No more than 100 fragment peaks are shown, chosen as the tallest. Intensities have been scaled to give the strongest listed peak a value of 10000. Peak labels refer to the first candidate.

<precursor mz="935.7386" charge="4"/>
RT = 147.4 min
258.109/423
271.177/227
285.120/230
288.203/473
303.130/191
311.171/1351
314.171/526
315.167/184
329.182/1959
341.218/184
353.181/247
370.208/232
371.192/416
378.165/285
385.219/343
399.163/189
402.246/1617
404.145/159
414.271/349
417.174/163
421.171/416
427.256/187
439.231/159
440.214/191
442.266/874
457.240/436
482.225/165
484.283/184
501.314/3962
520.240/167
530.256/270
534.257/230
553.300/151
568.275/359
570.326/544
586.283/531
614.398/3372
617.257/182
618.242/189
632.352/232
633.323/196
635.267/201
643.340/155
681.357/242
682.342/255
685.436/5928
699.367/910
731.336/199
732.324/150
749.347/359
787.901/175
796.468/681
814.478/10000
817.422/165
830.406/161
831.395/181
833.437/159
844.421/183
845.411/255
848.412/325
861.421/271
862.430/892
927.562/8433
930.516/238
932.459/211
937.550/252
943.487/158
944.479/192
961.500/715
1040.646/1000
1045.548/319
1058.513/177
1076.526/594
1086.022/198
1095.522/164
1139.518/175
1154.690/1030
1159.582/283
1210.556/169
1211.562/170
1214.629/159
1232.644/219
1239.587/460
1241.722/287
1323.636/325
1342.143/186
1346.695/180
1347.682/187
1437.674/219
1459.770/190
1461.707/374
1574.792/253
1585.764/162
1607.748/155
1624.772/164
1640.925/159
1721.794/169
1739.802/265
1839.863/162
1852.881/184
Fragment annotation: 288.203 -> y2+ +LR, 402.246 -> y3+ +N, 501.314 -> y4+ +V, 614.398 -> y5+ +I, 685.436 -> y6+ +A, 814.478 -> y7+ +E, 927.562 -> y8+ +I, 1040.646 -> y9+ +I, 1154.690 -> y10+ +N, 1241.722 -> y11+ +S, 1640.925 -> y15+, 329.182 -> b3+ +ISQ, 442.266 -> b4+ +I, 570.326 -> b5+ +Q, 699.367 -> b6+ +E, 862.430 -> b7+ +Y, 961.500 -> b8+ +V, 1076.526 -> b9+ +D, 1239.587 -> b10+ +Y, 1721.794 -> b16+, 1086.022 -> b20++, 271.177 -> y2-NH3+, 385.219 -> y3-NH3+, 484.283 -> y4-NH3+, 796.468 -> y7-H2O+, 311.171 -> b3-H2O+, 553.300 -> b5-NH3+, 681.357 -> b6-H2O+, 682.342 -> b6-NH3+, 844.421 -> b7-H2O+, 845.411 -> b7-NH3+, 943.487 -> b8-H2O+, 944.479 -> b8-NH3+, 1058.513 -> b9-H2O+, 1342.143 -> b25-NH3++, 414.271 -> a4+, 258.109 -> int QE, 285.120 -> int NTS-H2O, 303.130 -> int NTS, 314.171 -> int IEA, 315.167 -> int SNI, 341.218 -> int NII, 353.181 -> int IQE-H2O, 370.208 -> int QIQ, 371.192 -> int IQE, 378.165 -> int YVD, 417.174 -> int NTSN, 421.171 -> int QEY, 427.256 -> int IIEA, 457.240 -> int SQIQ, 520.240 -> int QEYV, 534.257 -> int IQEY, 632.352 -> int PGVQHI
Possible peptides:
1. ISQIQEYVDYN(+0.98)GGPGVQHIALNTSNIIEAIVNLR (high, 85%)
Theoretical neutral mass: 3738.9217 Da | Precursor error: +1.0 ppm | Bond coverage: 21 of 33 | From protein: 4-hydroxyphenylpyruvate dioxygenase (hpda, A0A8C4GVK9) | Protein's organism: Dicentrarchus labrax | Observed mass: 3738.925 Da | Order taken from the database: I1-Q3, N11-V16, Q17-I19, L21-T23, L33-R34

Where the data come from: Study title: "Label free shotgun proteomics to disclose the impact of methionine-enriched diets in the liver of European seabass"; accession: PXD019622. The sample under study is from Dicentrarchus labrax. Recorded for this sample: material: liver; time: 85 days of feeding. The proteins had been digested by trypsin. Instrument = Q Exactive.